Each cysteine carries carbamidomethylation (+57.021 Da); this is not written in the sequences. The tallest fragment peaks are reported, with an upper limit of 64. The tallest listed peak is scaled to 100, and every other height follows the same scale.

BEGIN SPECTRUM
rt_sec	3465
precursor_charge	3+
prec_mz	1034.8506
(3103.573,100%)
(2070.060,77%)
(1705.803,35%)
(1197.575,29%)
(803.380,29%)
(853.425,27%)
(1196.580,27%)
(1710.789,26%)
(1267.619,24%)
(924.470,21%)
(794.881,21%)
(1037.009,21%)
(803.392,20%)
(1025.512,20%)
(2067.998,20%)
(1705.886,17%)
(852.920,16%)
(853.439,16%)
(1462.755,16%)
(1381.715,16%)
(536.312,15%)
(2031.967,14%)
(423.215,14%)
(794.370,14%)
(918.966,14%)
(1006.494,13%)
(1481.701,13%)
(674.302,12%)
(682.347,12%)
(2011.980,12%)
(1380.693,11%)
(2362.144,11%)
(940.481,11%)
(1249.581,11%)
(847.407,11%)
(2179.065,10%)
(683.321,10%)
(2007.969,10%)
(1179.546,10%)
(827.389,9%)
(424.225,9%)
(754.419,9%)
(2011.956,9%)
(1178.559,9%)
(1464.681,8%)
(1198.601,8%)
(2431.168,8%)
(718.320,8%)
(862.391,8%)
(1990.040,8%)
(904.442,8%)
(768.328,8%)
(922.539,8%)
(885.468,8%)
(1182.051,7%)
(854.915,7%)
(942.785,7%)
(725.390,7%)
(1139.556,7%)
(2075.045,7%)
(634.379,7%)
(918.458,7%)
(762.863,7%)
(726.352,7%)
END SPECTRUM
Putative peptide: GIAPNSTIDAYNFGTTVLAGNTAESTIFEK - 90%
Molecular formula: C137H212N34O48
Calculated mass: 3101.5193 Da
Share of listed intensity explained: 32%
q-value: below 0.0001
Measured neutral mass: 3101.530 Da
Peak labels:
b17-NH3	1705.803
y11 13C	1197.575
y7	853.425
y11	1196.580
y12	1267.619
y8	924.470
y9	1025.512
y14-NH3	1462.755
y4	536.312
y13-NH3(2+)	682.347
y13	1380.693
b24-NH3	2362.144
b10	940.481
y12-H2O	1249.581
b22	2179.065
y11-NH3	1179.546
b8	754.419
y11-H2O	1178.559
y10	1139.556

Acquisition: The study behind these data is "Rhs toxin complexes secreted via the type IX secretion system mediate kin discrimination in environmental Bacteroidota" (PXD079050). Biological source: Chryseobacterium nematophagum. Conditions of this sample: material: culture supernatant (secreted proteins); genotype: wild type; time: overnight culture; extract: TCA precipitation. The proteins were cleaved with trypsin. MS used: timsTOF HT.